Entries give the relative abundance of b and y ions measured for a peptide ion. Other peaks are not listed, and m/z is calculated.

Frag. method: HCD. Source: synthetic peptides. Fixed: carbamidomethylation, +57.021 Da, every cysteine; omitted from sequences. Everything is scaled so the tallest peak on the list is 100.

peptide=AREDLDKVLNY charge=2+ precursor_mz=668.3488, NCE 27
182.08 7 y1
296.12 80 y2
409.21 36 y3
414.71 8 b7(2+)
464.25 47 b8(2+)
472.22 31 b4
508.28 7 y4
520.79 100 b9(2+)
577.81 62 b10(2+)
585.30 17 b5
636.37 15 y5
700.33 71 b6
751.40 3 y6
828.42 55 b7
864.48 10 y7
927.49 75 b8
1040.57 89 b9

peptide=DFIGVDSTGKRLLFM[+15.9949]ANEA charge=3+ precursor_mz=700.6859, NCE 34
219.10 4 y2
263.10 100 b2
333.14 4 y3
376.19 11 b3
404.18 2 y4
433.21 13 b4
532.28 2 b5
551.21 1 y5
588.80 1 b11(2+)
604.83 1 y10(2+)
633.34 1 y11(2+)
645.35 1 b12(2+)
683.86 3 y12(2+)
727.38 5 y13(2+)
784.89 5 y14(2+)
834.42 4 y15(2+)
862.94 25 y16(2+)
884.46 2 b16(2+)
919.48 14 y17(2+)
941.48 4 b17(2+)

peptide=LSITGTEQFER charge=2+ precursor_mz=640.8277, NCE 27
175.12 5 y1
201.12 24 b2
304.16 4 y2
314.21 5 b3
405.19 1 y6(2+)
415.26 16 b4
433.70 1 y7(2+)
451.23 6 y3
472.28 2 b5
484.23 15 y8(2+)
540.77 27 y9(2+)
573.32 1 b6
579.29 9 y4
584.29 4 y10(2+)
702.37 1 b7
708.33 14 y5
809.38 16 y6
830.43 1 b8
866.40 80 y7
967.45 100 y8
1080.53 18 y9
1106.54 1 b10
1167.56 13 y10

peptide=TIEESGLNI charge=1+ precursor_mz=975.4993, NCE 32
215.14 100 b2
246.14 50 y2
344.18 56 b3
473.22 36 b4
617.28 35 b6

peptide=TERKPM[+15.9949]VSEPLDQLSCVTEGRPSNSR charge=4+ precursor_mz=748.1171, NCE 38
175.12 13 y1
231.10 9 b2
262.15 3 y2
380.19 4 b6(2+)
387.20 30 b3
387.20 30 y7(2+)
429.73 4 b7(2+)
451.73 4 y8(2+)
473.24 6 b8(2+)
488.24 5 y13(3+)
502.25 14 y9(2+)
515.29 16 b4
537.77 14 b9(2+)
551.78 7 y10(2+)
560.28 36 y5
586.29 9 b10(2+)
631.80 19 y11(2+)
639.31 14 y17(3+)
642.83 4 b11(2+)
675.31 84 y12(2+)
700.35 8 b12(2+)
716.38 6 y6
731.86 51 y13(2+)
759.38 7 b6
764.38 3 b13(2+)
773.40 10 y7
795.89 71 y14(2+)
853.40 92 y15(2+)
858.45 6 b7
909.94 29 y16(2+)
945.48 4 b8
958.47 100 y17(2+)
1022.99 7 y18(2+)
1066.51 14 y19(2+)
1074.52 20 b9

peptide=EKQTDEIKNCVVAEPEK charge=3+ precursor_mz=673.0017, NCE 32
147.11 20 y1
244.13 1 b4(2+)
258.14 13 b2
276.16 7 y2
336.68 1 y6(2+)
373.21 100 y3
386.20 17 b3
466.23 2 y8(2+)
487.25 2 b4
502.25 14 y4
523.25 1 y9(2+)
543.77 3 b9(2+)
573.29 31 y5
587.30 16 y10(2+)
602.28 5 b5
623.79 2 b10(2+)
643.84 8 y11(2+)
672.36 47 y6
708.36 6 y12(2+)
722.86 1 b12(2+)
731.32 3 b6
758.38 2 b13(2+)
765.88 10 y13(2+)
771.42 18 y7
816.40 24 y14(2+)
822.90 2 b14(2+)
844.40 6 b7
871.42 11 b15(2+)
880.43 15 y15(2+)
931.46 14 y8
972.50 4 b8
1045.50 20 y9
1086.54 1 b9
1173.59 8 y10
1286.68 1 y11
1415.72 1 y12
1530.75 1 y13

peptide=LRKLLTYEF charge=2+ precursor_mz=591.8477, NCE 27
166.09 25 y1
270.19 5 b2
295.13 14 y2
363.26 3 b6(2+)
398.29 4 b3
444.79 21 b7(2+)
458.19 8 y3
509.31 100 b8(2+)
511.37 10 b4
559.24 3 y4
624.46 26 b5
672.32 2 y5
725.50 23 b6
888.57 50 b7
913.50 3 y7
1017.61 25 b8

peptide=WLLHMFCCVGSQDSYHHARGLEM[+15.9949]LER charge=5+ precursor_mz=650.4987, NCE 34
175.12 82 y1
300.17 20 b2
304.16 8 y2
414.71 9 b6(2+)
455.57 19 y11(3+)
494.73 18 b7(2+)
510.27 17 y8(2+)
538.93 20 y13(3+)
545.79 27 y9(2+)
550.31 17 b4
564.28 12 y4
577.27 18 y14(3+)
619.96 10 y15(3+)
648.97 40 y16(3+)
667.98 100 y17(3+)
681.35 31 b5
682.85 42 y11(2+)
701.00 25 y18(3+)
754.34 15 y19(3+)
764.38 24 y12(2+)
807.89 49 y13(2+)
828.42 41 b6
863.43 16 y7
865.41 64 y14(2+)
972.95 13 y16(2+)
988.45 19 b7
1001.46 61 y17(2+)

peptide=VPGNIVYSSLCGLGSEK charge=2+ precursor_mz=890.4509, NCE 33
147.11 12 y1
197.13 15 b2
254.15 8 b3
276.16 7 y2
363.19 10 y3
368.19 49 b4
420.21 43 y4
481.28 67 b5
533.29 11 y5
580.35 15 b6
590.31 33 y6
743.41 4 b7
750.35 33 y7
830.44 1 b8
840.92 30 y16(2+)
863.43 15 y8
917.47 2 b9
950.46 24 y9
1030.56 1 b10
1037.49 58 y10
1190.59 2 b11
1200.56 100 y11
1247.61 2 b12
1299.62 71 y12
1412.71 11 y13
1526.75 3 y14
1583.77 14 y15
1680.83 2 y16

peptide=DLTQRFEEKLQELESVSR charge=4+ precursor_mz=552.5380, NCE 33
175.12 16 y1
181.11 1 y3(2+)
224.63 2 y4(2+)
229.12 18 b2
262.15 13 y2
330.17 6 b3
361.22 7 y3
448.25 39 y4
577.29 36 y5
614.33 2 b5
626.66 17 y15(3+)
660.34 100 y16(3+)
690.38 12 y6
759.38 7 b12(2+)
819.42 11 y7
947.48 8 y8

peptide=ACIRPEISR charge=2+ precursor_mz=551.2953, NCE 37
175.12 49 y1
232.08 60 b2
262.15 7 y2
301.17 6 y5(2+)
345.16 3 b3
364.18 2 b6(2+)
375.24 21 y3
379.22 4 y6(2+)
435.76 16 y7(2+)
501.26 22 b4
504.28 4 y4
515.78 3 y8(2+)
598.31 2 b5
601.33 100 y5
727.36 55 b6
840.44 16 b7
870.52 1 y7
927.47 13 b8